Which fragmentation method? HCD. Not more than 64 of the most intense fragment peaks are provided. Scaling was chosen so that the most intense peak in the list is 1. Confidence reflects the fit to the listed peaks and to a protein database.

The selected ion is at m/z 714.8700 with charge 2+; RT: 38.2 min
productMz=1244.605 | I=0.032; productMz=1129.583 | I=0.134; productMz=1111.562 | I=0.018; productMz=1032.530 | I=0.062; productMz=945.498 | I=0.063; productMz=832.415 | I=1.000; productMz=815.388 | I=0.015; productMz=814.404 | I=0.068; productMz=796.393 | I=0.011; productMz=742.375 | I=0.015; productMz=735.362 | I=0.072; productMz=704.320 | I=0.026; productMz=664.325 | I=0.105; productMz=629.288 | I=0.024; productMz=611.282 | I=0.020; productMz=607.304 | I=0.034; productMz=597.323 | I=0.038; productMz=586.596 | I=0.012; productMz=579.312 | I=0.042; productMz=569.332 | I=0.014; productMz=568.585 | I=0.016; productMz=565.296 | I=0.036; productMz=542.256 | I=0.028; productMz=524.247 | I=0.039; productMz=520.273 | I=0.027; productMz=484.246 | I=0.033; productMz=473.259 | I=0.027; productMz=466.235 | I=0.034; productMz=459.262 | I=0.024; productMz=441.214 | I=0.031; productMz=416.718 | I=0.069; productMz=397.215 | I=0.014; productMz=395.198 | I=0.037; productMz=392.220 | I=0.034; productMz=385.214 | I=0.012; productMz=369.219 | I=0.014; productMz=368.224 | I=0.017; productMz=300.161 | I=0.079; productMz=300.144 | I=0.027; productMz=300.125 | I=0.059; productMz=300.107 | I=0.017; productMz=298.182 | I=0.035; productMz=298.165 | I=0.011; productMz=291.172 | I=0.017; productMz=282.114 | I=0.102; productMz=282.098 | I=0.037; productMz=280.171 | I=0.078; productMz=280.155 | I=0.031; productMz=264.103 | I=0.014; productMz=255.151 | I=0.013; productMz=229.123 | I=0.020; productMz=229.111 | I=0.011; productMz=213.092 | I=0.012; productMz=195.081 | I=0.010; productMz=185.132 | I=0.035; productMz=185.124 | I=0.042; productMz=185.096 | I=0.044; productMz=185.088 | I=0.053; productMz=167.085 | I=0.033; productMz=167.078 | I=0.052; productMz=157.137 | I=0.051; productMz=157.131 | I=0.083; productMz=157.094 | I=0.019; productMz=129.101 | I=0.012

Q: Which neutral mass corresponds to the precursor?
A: Multiplying (m/z − 1.00728) by 2 gives a neutral mass of 1427.725 Da.

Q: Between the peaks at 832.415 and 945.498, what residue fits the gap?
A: Measured gap 113.083 versus residue mass 113.084: a match to leucine or isoleucine (L/I).

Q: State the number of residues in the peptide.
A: 15 amino acid residues.

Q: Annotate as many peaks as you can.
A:
129.101: y1-H2O
157.131: a2
392.220: y4
397.215: b4
416.718: y9++
466.235: b5-H2O
473.259: y10++
484.246: b5
520.273: y5
542.256: internal PAGSQT
565.296: y12++
569.332: a6
579.312: b6-H2O
597.323: b6
607.304: y6
664.325: y7
735.362: y8
814.404: y9-H2O
815.388: y9-NH3
832.415: y9
945.498: y10
1032.530: y11
1111.562: y12-H2O
1129.583: y12
1244.605: y13

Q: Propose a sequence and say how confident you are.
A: ALDPSLPAGSQTSGK 99%

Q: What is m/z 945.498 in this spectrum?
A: m/z 945.498, ion y10, the last 10 residues (LPAGSQTSGK), charge 1+.

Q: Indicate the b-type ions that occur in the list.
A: b4, b5 and b6.

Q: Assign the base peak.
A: The peak at m/z 832.415 belongs to y9, i.e. the last 9 residues (PAGSQTSGK), charge 1+.